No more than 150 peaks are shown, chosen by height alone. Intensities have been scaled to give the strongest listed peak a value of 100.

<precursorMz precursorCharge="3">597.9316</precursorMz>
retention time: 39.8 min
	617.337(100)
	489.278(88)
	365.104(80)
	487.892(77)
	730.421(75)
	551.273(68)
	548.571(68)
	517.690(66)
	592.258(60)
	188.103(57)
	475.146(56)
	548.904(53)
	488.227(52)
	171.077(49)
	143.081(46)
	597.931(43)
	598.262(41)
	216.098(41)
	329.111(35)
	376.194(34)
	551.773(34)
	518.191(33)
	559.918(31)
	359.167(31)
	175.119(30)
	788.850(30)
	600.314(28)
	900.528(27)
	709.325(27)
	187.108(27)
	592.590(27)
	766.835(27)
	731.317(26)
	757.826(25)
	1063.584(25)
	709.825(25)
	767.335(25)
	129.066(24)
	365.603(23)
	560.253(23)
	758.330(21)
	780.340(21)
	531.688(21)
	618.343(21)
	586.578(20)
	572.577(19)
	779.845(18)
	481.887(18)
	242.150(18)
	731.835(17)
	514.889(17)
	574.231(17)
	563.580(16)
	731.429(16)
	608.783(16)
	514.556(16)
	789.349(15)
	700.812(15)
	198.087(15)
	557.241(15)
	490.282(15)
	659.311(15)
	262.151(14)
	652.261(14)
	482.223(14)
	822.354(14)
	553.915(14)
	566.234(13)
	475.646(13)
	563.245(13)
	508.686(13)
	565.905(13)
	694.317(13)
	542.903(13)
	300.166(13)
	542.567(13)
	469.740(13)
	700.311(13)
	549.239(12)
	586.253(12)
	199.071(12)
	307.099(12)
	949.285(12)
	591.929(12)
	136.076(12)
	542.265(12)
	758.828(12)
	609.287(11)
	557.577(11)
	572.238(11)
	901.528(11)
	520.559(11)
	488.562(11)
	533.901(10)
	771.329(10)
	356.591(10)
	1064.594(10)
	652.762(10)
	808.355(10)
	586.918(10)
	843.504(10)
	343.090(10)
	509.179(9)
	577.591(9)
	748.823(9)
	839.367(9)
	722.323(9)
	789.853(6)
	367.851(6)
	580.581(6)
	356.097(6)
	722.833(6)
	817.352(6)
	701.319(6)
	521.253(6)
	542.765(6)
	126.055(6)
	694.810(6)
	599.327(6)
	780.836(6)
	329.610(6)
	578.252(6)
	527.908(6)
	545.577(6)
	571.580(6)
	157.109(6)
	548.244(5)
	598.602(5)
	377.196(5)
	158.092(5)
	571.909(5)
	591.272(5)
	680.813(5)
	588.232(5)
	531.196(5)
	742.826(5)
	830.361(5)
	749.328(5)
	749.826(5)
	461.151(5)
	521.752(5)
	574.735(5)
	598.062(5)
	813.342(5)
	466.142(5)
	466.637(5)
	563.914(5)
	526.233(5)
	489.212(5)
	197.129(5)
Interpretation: NTDGSTDYGILQINSR + a calcium ion in place of two protons (+37.947 Da) (site open)
Posterior probability: 0.90
Protein: Lysozyme C (LYZ, P00698)
Taxon: Gallus gallus
Neutral mass: 1790.773 Da
Fragment assignments: 617.34 -> y5, 489.28 -> y4, 487.89 -> y13 3+, 730.42 -> y6, 592.26 -> precursor-NH3 3+, 188.10 -> a2, 488.23 -> y13 3+ iso1, 597.93 -> precursor 3+, 598.26 -> precursor 3+ iso1, 216.10 -> b2, 376.19 -> y3, 559.92 -> y15 3+, 359.17 -> y3-NH3, 175.12 -> y1, 788.85 -> y14 2+, 600.31 -> y5-NH3, 900.53 -> y8, 592.59 -> precursor-NH3 3+ iso1, 1063.58 -> y9, 560.25 -> y15 3+ iso1, 780.34 -> y14-NH3 2+, 618.34 -> y5 iso1, 779.85 -> y14-H2O 2+, 731.43 -> y6 iso1, 608.78 -> y10 2+, 789.35 -> y14 2+ iso1, 198.09 -> b2-H2O, 490.28 -> y4 iso1, 659.31 -> y11 2+, 262.15 -> y2, 694.32 -> y12-NH3 2+, 300.17 -> y5-H2O 2+, 199.07 -> b2-NH3, 949.29 -> b9, 591.93 -> precursor-H2O 3+, 136.08 -> Y immonium, 609.29 -> y10 2+ iso1, 901.53 -> y8 iso1, 488.56 -> y13 3+ iso2, 1064.59 -> y9 iso1, 843.50 -> y7, 839.37 -> y15 2+, 789.85 -> y14 2+ iso2, 780.84 -> y14-NH3 2+ iso1, 157.11 -> y1-H2O, 598.60 -> precursor 3+ iso2, 377.20 -> y3 iso1, 158.09 -> y1-NH3, 830.36 -> y15-H2O 2+, 526.23 -> y14 3+

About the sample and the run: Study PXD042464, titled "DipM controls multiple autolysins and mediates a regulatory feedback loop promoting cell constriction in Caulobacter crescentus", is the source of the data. Derived from Caulobacter vibrioides. Conditions of this sample: strain: NA1000 derivative; material: cells; extract: anti-FLAG co-immunoprecipitation after formaldehyde crosslinking. Proteolysis was carried out with trypsin. The instrument was Q Exactive Plus, and the fragmentation method was HCD.